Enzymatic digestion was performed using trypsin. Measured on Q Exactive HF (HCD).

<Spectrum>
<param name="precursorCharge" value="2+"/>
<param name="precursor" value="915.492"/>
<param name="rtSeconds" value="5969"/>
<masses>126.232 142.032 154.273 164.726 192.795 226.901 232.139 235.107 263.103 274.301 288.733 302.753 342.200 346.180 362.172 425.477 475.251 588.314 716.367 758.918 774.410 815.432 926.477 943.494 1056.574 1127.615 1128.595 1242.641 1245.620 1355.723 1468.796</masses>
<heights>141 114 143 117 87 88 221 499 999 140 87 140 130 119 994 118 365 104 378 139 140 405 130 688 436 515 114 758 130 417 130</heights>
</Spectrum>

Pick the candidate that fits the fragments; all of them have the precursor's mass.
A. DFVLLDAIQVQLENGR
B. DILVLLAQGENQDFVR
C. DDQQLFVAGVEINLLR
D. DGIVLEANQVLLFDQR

Option A. b and y ions that find a matching peak: 15 for A, 1 for B, 0 for C and 0 for D.

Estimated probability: 99%
Peak annotations:
* 232.139 = y2
* 235.107 = a2
* 263.103 = b2
* 342.200 = internal LLD
* 346.180 = y3
* 362.172 = b3
* 475.251 = b4
* 588.314 = y5
* 716.367 = y6
* 774.410 = b7
* 815.432 = y7
* 926.477 = y8-NH3
* 943.494 = y8
* 1056.574 = y9
* 1127.615 = y10
* 1242.641 = y11
* 1355.723 = y12
* 1468.796 = y13